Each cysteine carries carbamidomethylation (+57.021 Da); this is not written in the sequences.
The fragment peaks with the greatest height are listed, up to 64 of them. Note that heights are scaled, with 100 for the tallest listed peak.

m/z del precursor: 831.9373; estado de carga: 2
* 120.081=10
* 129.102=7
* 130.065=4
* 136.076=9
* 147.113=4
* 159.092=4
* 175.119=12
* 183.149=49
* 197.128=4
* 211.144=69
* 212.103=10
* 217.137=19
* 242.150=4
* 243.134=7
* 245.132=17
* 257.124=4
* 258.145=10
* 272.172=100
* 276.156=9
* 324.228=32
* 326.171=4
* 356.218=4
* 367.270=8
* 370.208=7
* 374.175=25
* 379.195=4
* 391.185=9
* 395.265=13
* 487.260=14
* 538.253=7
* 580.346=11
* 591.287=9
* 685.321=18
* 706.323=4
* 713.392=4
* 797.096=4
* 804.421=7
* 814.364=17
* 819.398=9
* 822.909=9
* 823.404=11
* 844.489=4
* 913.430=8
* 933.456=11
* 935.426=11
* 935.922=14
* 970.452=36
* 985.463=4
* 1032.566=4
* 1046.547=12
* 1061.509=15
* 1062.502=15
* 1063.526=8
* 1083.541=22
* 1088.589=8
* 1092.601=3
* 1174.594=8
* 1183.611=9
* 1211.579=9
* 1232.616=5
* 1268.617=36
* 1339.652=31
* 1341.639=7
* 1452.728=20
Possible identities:
#1 PLLAGQLGVEFFDEK | 99%
Formula: C78H119N17O23
Share of listed intensity explained: 50%
Measured neutral mass: 1661.860 Da
Ion assignments:
120.081 imm(F)
129.102 y1-H2O
147.113 y1
183.149 a2
211.144 b2
242.150 internal-QL
257.124 internal-AGQ
258.145 y2-H2O
276.156 y2
324.228 b3
367.270 a4
370.208 internal-LAGQ
391.185 y3
395.265 b4
538.253 y4
580.346 b6
685.321 y5
814.364 y6
913.430 y7
970.452 y8
1083.541 y9
1268.617 y11
1339.652 y12
1452.728 y13

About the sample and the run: Species of origin: Homo sapiens. The sample: run type: fraction series; strain: MHCC97H; material: cells; health: hepatocellular carcinoma; method: Q Exactive, data-dependent LC-MS/MS; fraction: fraction 13. These are HCD spectra.